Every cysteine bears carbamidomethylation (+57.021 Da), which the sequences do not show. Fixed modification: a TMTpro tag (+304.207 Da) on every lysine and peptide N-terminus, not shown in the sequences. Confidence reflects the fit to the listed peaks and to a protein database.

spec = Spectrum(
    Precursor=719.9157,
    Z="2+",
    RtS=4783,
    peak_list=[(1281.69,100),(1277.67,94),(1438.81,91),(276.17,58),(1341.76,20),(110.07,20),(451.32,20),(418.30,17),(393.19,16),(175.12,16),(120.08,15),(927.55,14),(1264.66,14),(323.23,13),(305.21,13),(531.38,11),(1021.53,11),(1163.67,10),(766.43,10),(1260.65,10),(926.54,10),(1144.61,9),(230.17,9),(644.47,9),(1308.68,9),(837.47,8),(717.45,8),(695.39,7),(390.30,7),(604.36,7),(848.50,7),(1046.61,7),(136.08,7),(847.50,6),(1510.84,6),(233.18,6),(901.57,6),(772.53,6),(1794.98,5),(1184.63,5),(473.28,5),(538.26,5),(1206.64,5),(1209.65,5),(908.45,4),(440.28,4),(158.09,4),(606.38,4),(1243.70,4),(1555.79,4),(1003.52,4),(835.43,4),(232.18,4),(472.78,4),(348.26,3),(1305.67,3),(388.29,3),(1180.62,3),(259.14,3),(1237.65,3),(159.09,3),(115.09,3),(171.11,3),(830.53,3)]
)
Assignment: ILLQEFDTR
Assignment confidence: 99%
PTMs: only the fixed ones
Chemical formula: C59[13C]7H108N14[15N]2O19
Calculated mass: 1437.8152 Da
Precursor mass error: +1.1 ppm
Explained intensity: 25%
Bond coverage: 7 of 8
Measured neutral mass: 1437.817 Da
Specificity: one end was not made by the enzyme
Order not fixed by the main ion series: F6-D7
Fragment matches:
m/z 120.08: imm. F
m/z 158.09: y1-NH3
m/z 175.12: y1
m/z 259.14: y2-NH3
m/z 276.17: y2
m/z 305.21: intact tag
m/z 390.30: a1
m/z 418.30: b1
m/z 531.38: b2
m/z 538.26: y4
m/z 644.47: b3
m/z 772.53: b4
m/z 901.57: b5
m/z 908.45: y7
m/z 1003.52: y8-H2O
m/z 1021.53: y8
m/z 1163.67: b7

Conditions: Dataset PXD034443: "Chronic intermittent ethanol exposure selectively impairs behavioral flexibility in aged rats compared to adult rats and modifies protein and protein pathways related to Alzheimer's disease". Species sampled: Rattus norvegicus. Sample details: material: hippocampus; time: aged (70 weeks old at start); tmt mix: ethanol gavage and water gavage rats; fraction: 7. Cleaved with trypsin. Measured on Q Exactive HF.